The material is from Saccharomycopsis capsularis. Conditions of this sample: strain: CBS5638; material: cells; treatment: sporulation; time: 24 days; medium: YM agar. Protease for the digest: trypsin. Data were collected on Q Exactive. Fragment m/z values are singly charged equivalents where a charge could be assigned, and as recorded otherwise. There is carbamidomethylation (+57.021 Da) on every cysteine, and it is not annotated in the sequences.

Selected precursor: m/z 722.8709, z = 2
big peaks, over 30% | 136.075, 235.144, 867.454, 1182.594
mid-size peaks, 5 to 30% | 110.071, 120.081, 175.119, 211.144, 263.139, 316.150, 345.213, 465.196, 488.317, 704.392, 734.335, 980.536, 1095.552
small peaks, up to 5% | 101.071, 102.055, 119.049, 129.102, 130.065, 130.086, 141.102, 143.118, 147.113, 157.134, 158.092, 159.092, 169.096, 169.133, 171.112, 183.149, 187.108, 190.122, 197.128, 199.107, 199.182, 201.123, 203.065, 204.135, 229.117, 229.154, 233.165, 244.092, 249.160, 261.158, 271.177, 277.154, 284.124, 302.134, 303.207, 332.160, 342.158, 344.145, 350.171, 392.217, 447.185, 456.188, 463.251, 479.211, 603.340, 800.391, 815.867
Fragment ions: 136.075 [Y immonium], 158.092 [y1-NH3], 169.096 [internal-VS-H2O], 175.119 [y1], 187.108 [internal-VS], 201.123 [internal-SI], 203.065 [internal-SD], 229.117 [internal-DI], 235.144 [a2], 249.160 [internal-IY-CO], 263.139 [b2], 271.177 [y2-NH3], 277.154 [internal-IY], 284.124 [internal-VSD-H2O], 302.134 [internal-VSD], 316.150 [internal-SDI], 332.160 [b3-H2O], 350.171 [b3], 447.185 [b4-H2O], 465.196 [b4], 479.211 [internal-SDIY], 488.317 [y4], 603.340 [y5], 704.392 [y6], 867.454 [y7], 980.536 [y8], 1095.552 [y9], 1182.594 [y10]
ID: YVSDIYTDSILR (very strong)
Modified residues: none
Calculated mass: 1443.7246 Da
Error: +1.9 ppm
Explained intensity: 80%
Bonds covered: 8 of 11
Precursor neutral mass: 1443.727 Da